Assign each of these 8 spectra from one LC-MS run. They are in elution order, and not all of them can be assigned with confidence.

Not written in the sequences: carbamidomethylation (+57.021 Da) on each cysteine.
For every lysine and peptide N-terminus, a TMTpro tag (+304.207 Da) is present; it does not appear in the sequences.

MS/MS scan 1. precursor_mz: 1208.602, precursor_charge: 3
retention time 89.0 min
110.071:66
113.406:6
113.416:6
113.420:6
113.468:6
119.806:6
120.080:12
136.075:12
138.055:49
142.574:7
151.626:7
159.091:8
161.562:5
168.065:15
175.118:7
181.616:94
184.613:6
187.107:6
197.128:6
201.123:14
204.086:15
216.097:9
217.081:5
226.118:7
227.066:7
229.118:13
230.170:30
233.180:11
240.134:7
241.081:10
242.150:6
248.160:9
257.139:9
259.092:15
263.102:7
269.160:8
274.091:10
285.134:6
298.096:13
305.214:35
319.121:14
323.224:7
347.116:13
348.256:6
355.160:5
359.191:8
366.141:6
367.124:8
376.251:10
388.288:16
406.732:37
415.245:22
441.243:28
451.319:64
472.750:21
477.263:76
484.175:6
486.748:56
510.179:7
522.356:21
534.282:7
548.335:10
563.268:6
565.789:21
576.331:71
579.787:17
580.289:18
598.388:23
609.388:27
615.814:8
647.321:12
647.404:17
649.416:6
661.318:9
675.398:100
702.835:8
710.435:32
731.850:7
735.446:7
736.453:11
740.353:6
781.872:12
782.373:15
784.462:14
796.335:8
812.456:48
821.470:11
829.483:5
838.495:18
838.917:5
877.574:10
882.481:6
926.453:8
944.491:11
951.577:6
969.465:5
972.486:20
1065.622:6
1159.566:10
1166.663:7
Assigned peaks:
* 451.319 = y1
* 522.356 = y2
* 609.388 = y3
* 710.435 = y4
* 838.495 = y5
* 951.577 = y6
* 1065.622 = y7
* 1166.663 = y8
* 477.263 = b2
* 576.331 = b3
* 675.398 = b4
* 812.456 = b5
* 406.732 = b5++
* 972.486 = b6
* 486.748 = b6++
* 579.787 = b7++
* 661.318 = b8++
* 740.353 = b10++
* 821.470 = y5-NH3
* 702.835 = b9-H2O++
* 781.872 = b11-H2O++
* 548.335 = a3
* 647.404 = a4
* 784.462 = a5
* 944.491 = a6
* 201.123 = int(TV)
* 216.097 = int(TN)
* 217.081 = int(DT)
* 242.150 = int(IQ)
* 263.102 = int(FD)
* 298.096 = int(HC)
* 319.121 = int(CW-CO)
* 347.116 = int(CW)
* 484.175 = int(HCW)
* 510.179 = int(CWY)
* 110.071 = H immonium
* 120.080 = F immonium
* 136.075 = Y immonium
* 159.091 = W immonium
* 305.214 = tag ion
* 580.289 = b7++ iso1
* 782.373 = b11-H2O++ iso1
Peptide candidates:
* GDVVHCWYTGTLQ(deam)DGTVFDTNIQTSAK at M+1 (probable, 85%)
* GDVVHCWYTGTLQDGTVFDTNIQTSAK at M+2 (outside chance, 5%)

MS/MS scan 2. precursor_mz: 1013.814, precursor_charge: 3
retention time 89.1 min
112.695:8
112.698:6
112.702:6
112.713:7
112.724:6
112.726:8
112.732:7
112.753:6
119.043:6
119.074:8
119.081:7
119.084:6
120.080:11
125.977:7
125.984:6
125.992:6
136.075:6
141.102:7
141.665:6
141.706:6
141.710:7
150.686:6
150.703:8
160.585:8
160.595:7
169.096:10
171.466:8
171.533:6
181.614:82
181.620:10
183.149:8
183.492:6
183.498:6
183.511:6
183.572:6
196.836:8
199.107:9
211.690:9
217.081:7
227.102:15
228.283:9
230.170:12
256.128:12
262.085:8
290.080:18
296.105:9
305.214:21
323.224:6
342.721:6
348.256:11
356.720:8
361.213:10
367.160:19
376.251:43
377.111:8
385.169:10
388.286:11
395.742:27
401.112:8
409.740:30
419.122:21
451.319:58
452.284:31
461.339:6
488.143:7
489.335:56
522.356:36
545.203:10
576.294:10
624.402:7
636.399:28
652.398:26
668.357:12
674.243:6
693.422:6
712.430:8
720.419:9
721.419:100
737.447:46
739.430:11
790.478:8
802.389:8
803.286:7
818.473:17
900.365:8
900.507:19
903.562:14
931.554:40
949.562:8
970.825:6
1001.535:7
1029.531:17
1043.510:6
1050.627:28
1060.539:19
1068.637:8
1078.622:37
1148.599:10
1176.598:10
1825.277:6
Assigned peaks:
* 451.319 = y1
* 522.356 = y2
* 636.399 = y3
* 737.447 = y4
* 900.507 = y5
* 1060.539 = y6
* 376.251 = b1
* 489.335 = b2
* 652.398 = b3
* 1029.531 = b6
* 1176.598 = b7
* 720.419 = y4-NH3
* 1043.510 = y6-NH3
* 721.419 = b4-H3PO4
* 818.473 = b5-H3PO4
* 931.554 = b6-H3PO4
* 1078.622 = b7-H3PO4
* 348.256 = a1
* 461.339 = a2
* 624.402 = a3
* 1001.535 = a6
* 1148.599 = a7
* 141.102 = int(PA-CO)
* 169.096 = int(PA)
* 217.081 = int(SE)
* 256.128 = int(PAS)
* 262.085 = int(EC-CO)
* 290.080 = int(EC)
* 377.111 = int(SEC)
* 385.169 = int(PASE)
* 401.112 = int(ECE-H2O)
* 419.122 = int(ECE)
* 545.203 = int(PASEC)
* 674.243 = int(PASECE)
* 120.080 = F immonium
* 136.075 = Y immonium
* 305.214 = tag ion
Peptide candidates:
* ALYS(ph)PLFPASECEECYTNAK at M+1 (secure, 99%)

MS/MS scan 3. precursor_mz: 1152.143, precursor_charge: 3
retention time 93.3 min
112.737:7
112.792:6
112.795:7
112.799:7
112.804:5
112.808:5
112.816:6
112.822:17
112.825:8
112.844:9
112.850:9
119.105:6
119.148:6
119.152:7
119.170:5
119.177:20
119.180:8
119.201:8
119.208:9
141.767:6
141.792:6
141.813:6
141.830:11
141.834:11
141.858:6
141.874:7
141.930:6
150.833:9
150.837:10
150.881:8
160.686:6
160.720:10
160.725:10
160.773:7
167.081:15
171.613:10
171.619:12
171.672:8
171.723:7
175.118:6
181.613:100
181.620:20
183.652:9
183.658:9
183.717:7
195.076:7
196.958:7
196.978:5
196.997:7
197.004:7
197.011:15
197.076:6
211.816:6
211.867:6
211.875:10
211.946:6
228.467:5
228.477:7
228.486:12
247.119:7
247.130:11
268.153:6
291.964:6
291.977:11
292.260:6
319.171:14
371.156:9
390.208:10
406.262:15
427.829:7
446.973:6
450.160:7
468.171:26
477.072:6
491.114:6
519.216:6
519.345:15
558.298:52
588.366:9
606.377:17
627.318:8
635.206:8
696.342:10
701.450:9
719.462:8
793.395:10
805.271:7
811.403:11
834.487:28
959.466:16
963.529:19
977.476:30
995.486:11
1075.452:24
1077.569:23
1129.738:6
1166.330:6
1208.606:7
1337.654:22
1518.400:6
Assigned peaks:
* 175.118 = y1
* 319.171 = y3
* 390.208 = y4
* 558.298 = y6
* 406.262 = b1
* 519.345 = b2
* 606.377 = b3
* 719.462 = b4
* 834.487 = b5
* 963.529 = b6
* 1077.569 = b7
* 1208.606 = b8
* 1337.654 = b9
* 627.318 = y7-H3PO4
* 811.403 = y9-H3PO4
* 1075.452 = y11-H3PO4
* 588.366 = b3-H2O
* 701.450 = b4-H2O
* 371.156 = int(PTGD)
* 635.206 = int(PS(ph)PTGD)
Peptide candidates:
* TISIDENMEPS(ph)PTGDFYPS(ph)PSS(ph)PAAGSR (outside chance, 35%)
* TISIDENMEPSPTGDFY(ph)PS(ph)PSS(ph)PAAGSR (outside chance, 20%)
* TISIDENMEPS(ph)PTGDFY(ph)PSPSS(ph)PAAGSR (outside chance, 15%)
* TISIDENMEPS(ph)PT(ph)GDFYPSPSS(ph)PAAGSR (outside chance, 10%)

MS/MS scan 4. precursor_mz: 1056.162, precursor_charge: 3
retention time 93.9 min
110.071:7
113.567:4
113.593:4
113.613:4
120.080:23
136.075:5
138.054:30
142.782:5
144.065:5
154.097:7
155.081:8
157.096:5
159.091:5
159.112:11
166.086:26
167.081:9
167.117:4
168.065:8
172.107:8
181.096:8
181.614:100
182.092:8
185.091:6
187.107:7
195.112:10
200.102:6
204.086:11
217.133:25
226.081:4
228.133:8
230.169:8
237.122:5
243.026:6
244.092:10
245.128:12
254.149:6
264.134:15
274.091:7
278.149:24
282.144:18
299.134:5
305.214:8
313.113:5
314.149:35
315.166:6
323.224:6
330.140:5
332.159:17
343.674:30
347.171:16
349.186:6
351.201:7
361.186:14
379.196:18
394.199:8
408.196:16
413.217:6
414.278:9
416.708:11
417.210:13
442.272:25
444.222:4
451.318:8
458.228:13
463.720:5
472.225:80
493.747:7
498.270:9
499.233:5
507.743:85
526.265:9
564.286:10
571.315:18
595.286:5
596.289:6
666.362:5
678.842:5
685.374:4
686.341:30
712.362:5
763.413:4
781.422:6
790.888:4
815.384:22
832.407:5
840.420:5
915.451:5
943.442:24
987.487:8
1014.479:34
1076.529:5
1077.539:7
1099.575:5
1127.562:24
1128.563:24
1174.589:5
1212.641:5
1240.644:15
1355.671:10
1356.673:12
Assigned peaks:
* 166.086 = y1
* 237.122 = y2
* 1076.529 = y10
* 442.272 = b1
* 571.315 = b2
* 686.341 = b3
* 343.674 = b3++
* 815.384 = b4
* 408.196 = b4++
* 943.442 = b5
* 472.225 = b5++
* 1014.479 = b6
* 507.743 = b6++
* 1127.562 = b7
* 564.286 = b7++
* 1240.644 = b8
* 1355.671 = b9
* 347.171 = y3-H2O
* 499.233 = b6-NH3++
* 414.278 = a1
* 915.451 = a5
* 1099.575 = a7
* 264.134 = int(PPS-H2O)
* 282.144 = int(PPS)
* 314.149 = int(SPF-H2O)
* 315.166 = int(SVQ)
* 330.140 = int(QNS)
* 332.159 = int(SPF)
* 379.196 = int(PPPS)
* 526.265 = int(PPSPF)
* 110.071 = H immonium
* 120.080 = F immonium
* 305.214 = tag ion
* 1128.563 = b7 iso1
* 1356.673 = b9 iso1
Peptide candidates:
* HEDEQALLDQNSQT(ph)PPPSPFSVQAF (uncertain, 50%)
* HEDEQALLDQNSQTPPPS(ph)PFSVQAF (outside chance, 30%)
* HEDEQALLDQNS(ph)QTPPPSPFSVQAF (outside chance, 10%)
* HEDEQALLDQNSQTPPPSPFS(ph)VQAF (outside chance, 5%)

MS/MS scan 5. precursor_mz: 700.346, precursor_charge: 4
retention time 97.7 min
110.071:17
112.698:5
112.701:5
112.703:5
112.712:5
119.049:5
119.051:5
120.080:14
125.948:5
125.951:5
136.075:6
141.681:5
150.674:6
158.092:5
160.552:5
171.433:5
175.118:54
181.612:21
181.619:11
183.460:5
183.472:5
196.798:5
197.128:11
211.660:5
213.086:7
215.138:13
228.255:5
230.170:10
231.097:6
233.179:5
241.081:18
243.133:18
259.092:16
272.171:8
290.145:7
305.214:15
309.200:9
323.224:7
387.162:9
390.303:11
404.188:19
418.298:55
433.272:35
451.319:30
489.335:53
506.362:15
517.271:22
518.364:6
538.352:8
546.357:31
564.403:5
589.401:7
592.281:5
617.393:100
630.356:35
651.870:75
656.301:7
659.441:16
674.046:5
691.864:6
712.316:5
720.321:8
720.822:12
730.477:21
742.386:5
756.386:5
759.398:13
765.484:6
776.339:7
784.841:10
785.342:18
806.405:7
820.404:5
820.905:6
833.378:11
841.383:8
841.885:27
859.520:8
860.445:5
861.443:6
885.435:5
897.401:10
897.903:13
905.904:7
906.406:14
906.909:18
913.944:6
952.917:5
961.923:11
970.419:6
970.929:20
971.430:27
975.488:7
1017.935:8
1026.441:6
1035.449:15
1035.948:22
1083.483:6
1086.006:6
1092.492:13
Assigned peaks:
* 175.118 = y1
* 290.145 = y2
* 404.188 = y3
* 517.271 = y4
* 630.356 = y5
* 759.398 = y6
* 860.445 = y7
* 720.321 = y12++
* 784.841 = y13++
* 841.383 = y14++
* 905.904 = y15++
* 970.419 = y16++
* 418.298 = b1
* 489.335 = b2
* 617.393 = b3
* 730.477 = b4
* 859.520 = b5
* 158.092 = y1-NH3
* 387.162 = y3-NH3
* 1026.441 = y17-NH3++
* 390.303 = a1
* 589.401 = a3
* 305.214 = tag ion
* 720.822 = y12++ iso1
* 785.342 = y13++ iso1
* 906.406 = y15++ iso1
* 906.909 = y15++ iso2
Peptide candidates:
* IAQLEEELEEEQGNTELINDR with a sodium ion in place of a proton (+21.982 Da); the site is not settled (probable, 90%)

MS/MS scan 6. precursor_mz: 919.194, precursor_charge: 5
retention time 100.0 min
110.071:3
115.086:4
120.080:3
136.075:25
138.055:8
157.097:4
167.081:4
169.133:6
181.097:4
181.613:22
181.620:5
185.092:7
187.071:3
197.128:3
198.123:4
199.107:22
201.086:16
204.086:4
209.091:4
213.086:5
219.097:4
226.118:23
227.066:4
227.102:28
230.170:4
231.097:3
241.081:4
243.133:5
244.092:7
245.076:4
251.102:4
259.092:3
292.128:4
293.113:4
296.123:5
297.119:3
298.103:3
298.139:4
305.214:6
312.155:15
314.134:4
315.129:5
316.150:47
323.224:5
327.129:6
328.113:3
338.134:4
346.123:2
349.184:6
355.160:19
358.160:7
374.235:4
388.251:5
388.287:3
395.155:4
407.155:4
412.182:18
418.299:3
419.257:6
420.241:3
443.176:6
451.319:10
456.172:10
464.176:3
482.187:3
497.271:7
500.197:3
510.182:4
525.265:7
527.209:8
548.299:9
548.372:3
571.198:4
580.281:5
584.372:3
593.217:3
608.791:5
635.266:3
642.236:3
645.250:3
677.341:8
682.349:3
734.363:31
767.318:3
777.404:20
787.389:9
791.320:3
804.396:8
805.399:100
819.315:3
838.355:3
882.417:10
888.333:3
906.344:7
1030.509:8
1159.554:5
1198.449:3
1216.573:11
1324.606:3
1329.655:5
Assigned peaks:
* 219.097 = y2
* 316.150 = y3
* 419.257 = b1
* 548.299 = b2
* 677.341 = b3
* 734.363 = b4
* 805.399 = b5
* 1030.509 = b7
* 1159.554 = b8
* 1216.573 = b9
* 1329.655 = b10
* 201.086 = y2-H2O
* 298.139 = y3-H2O
* 787.389 = b5-H2O
* 777.404 = a5
* 226.118 = int(GAP)
* 296.123 = int(PSE-H2O)
* 297.119 = int(QEG-H2O)
* 312.155 = int(PVD)
* 314.134 = int(PSE)
* 315.129 = int(QEG)
* 327.129 = int(PDN)
* 328.113 = int(DPD)
* 346.123 = int(SEE)
* 355.160 = int(PQE)
* 358.160 = int(LED)
* 407.155 = int(YQD)
* 412.182 = int(PQEG)
* 443.176 = int(PSEE)
* 456.172 = int(PDNE)
* 464.176 = int(GYQD)
* 500.197 = int(PSEEG)
* 525.265 = int(PQEGI)
* 527.209 = int(PDNEA)
* 136.075 = Y immonium
* 305.214 = tag ion
Peptide candidates:
* NEEGAPQEGILEDMPVDPDNEAYEMPSEEGYQDYEPEA at M+1 (probable, 90%)

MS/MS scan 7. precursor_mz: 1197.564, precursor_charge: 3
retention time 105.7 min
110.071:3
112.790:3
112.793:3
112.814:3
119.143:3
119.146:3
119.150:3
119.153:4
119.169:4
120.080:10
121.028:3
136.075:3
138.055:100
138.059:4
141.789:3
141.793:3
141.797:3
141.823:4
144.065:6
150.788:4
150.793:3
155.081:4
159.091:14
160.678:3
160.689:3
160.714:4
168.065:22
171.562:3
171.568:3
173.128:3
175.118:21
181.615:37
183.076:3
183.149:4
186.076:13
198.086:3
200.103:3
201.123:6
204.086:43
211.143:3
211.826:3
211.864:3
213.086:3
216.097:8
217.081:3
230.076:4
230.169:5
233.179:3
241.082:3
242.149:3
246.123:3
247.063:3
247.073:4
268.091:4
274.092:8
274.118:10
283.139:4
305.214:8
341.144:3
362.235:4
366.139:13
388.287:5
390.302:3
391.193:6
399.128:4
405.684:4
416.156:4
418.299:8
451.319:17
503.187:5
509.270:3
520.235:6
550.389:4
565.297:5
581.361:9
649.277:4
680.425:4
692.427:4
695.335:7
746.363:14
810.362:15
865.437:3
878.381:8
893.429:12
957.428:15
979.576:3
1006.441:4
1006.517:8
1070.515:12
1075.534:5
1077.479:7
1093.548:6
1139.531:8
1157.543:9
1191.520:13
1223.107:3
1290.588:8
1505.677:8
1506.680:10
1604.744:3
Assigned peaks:
* 175.118 = y1
* 391.193 = y3
* 520.235 = y4
* 649.277 = y5
* 878.381 = y7
* 1006.441 = y8
* 1077.479 = y9
* 1191.520 = y10
* 1290.588 = y11
* 1505.677 = y13
* 1604.744 = y14
* 362.235 = b1
* 509.270 = b2
* 695.335 = b4
* 810.362 = b5
* 957.428 = b6
* 1070.515 = b7
* 1157.543 = b8
* 746.363 = b5-CH4SO
* 893.429 = b6-CH4SO
* 1006.517 = b7-CH4SO
* 1093.548 = b8-CH4SO
* 1139.531 = b8-H2O
* 416.156 = int(WND)
* 503.187 = int(SWND)
* 120.080 = F immonium
* 159.091 = W immonium
* 305.214 = tag ion
* 1506.680 = y13 iso1
Peptide candidates:
* GM(ox)GEDFLSWNDLQATVSQVNAQTQEETDR at M+1 (secure, 98%)

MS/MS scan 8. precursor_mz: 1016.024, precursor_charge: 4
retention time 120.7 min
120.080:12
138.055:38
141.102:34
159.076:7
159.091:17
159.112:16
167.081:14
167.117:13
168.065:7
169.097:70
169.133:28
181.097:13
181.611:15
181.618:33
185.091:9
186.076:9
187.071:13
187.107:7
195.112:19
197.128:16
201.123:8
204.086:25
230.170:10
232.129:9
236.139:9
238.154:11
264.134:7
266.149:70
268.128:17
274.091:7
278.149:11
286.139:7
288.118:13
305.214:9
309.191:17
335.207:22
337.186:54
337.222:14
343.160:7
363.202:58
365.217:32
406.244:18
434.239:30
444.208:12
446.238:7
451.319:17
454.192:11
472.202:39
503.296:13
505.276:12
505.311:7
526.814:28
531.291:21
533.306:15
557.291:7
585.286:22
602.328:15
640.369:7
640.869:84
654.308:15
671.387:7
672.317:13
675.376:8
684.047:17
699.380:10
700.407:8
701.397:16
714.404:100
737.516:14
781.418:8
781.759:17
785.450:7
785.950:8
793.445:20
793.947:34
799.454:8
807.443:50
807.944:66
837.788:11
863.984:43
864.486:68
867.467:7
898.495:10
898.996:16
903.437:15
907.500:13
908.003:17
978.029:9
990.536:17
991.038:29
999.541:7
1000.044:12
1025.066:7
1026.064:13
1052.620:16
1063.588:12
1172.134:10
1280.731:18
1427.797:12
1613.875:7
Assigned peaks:
* 232.129 = y2
* 903.437 = y9
* 737.516 = b1
* 1052.620 = b4
* 526.814 = b4++
* 1280.731 = b6
* 640.869 = b6++
* 1427.797 = b7
* 714.404 = b7++
* 1613.875 = b8
* 807.443 = b8++
* 863.984 = b9++
* 907.500 = b10++
* 898.495 = b10-H2O++
* 999.541 = b12-H3PO4++
* 266.149 = int(PPA)
* 268.128 = int(PST-H2O)
* 286.139 = int(PST)
* 288.118 = int(TGE)
* 337.186 = int(PAPA)
* 343.160 = int(PSTG)
* 363.202 = int(PPPA)
* 365.217 = int(PAPV)
* 434.239 = int(PPAPA)
* 472.202 = int(PSTGE)
* 505.276 = int(PAPAPA)
* 531.291 = int(PPPAPA)
* 533.306 = int(PAPAPV)
* 585.286 = int(PSTGEL)
* 120.080 = F immonium
* 159.091 = W immonium
* 305.214 = tag ion
* 807.944 = b8++ iso1
* 864.486 = b9++ iso1
* 898.996 = b10-H2O++ iso1
* 908.003 = b10++ iso1
* 1000.044 = b12-H3PO4++ iso1
Peptide candidates:
* KAEDLDFWLSTT(ph)PPPAPAPAPAPVPSTGELSVN (uncertain, 55%)
* KAEDLDFWLS(ph)TTPPPAPAPAPAPVPSTGELSVN (outside chance, 15%)
* KAEDLDFWLST(ph)TPPPAPAPAPAPVPSTGELSVN (outside chance, 15%)

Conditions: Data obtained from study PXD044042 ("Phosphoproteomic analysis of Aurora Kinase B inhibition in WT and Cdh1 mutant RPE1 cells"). The sample was taken from Homo sapiens. The proteins were cleaved with trypsin. Fragmentation by HCD; spectra measured on Orbitrap Eclipse.